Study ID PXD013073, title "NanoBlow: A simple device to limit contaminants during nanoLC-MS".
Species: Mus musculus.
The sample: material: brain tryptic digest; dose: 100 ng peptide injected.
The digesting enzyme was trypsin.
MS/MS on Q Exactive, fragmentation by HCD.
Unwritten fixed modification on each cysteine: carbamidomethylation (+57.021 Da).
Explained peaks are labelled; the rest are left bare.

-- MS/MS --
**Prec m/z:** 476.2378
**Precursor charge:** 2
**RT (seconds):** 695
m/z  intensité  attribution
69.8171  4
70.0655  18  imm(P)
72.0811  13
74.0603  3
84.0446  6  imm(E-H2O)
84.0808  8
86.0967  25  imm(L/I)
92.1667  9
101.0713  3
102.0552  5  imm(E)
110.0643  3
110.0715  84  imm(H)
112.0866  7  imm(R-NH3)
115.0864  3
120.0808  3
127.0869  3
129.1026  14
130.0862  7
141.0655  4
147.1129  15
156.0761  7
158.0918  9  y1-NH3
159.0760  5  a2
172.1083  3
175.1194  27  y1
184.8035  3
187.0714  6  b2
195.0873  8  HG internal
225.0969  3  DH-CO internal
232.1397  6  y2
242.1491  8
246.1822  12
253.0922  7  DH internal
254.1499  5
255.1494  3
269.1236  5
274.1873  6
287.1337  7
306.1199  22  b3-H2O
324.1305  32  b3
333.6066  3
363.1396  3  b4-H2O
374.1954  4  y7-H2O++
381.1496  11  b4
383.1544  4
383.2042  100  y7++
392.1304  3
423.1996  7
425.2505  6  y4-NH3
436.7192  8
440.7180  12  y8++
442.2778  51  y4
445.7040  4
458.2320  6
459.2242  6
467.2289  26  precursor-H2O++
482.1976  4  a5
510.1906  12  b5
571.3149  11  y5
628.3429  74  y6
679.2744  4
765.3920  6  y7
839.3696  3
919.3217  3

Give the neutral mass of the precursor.
Evaluating 2 × (m/z − 1.00728) gives 950.461 Da.

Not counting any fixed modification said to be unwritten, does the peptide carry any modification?
Nope.

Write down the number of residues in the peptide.
9 amino acid residues.

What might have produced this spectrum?
ADHGEPIGR - 99%

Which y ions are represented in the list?
y1, y2, y4, y5, y6, y7 and y8.

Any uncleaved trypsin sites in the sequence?
Zero missed sites.

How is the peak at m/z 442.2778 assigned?
m/z 442.2778 is assigned as y4, that is, the last 4 residues (PIGR), charge 1+.

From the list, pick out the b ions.
b2, b3, b4 and b5.